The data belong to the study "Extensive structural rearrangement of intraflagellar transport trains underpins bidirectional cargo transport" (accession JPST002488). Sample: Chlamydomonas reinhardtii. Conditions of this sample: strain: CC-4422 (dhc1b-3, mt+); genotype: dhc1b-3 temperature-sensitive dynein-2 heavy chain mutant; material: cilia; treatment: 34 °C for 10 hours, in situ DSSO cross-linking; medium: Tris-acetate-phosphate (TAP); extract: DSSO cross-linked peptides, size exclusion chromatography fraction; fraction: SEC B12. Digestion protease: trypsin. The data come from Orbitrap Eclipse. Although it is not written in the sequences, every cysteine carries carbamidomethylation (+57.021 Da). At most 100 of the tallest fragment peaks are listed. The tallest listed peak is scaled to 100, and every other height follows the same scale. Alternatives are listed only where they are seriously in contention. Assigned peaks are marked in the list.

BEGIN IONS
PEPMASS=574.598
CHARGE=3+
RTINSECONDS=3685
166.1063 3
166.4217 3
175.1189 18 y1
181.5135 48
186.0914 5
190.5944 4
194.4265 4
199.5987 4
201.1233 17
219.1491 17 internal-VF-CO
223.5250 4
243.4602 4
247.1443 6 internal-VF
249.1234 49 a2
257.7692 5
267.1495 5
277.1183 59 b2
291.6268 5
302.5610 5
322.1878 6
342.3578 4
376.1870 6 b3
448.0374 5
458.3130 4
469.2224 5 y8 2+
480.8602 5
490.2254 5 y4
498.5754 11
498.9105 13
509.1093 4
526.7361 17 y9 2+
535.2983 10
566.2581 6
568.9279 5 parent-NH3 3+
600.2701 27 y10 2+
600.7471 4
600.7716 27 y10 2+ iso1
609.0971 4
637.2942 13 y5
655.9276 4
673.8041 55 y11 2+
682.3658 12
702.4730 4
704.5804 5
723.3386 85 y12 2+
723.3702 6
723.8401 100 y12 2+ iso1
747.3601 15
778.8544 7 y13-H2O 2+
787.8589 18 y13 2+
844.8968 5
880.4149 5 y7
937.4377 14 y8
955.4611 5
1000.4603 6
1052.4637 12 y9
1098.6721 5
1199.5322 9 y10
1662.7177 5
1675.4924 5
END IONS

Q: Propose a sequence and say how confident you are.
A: FEVFFDGDKFEADR (very strong, 99%)

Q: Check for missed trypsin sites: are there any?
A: 1: after K9.

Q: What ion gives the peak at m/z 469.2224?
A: The ion at m/z 469.2224 is y8 2+, corresponding to the last 8 residues (GDKFEADR), charge 2+.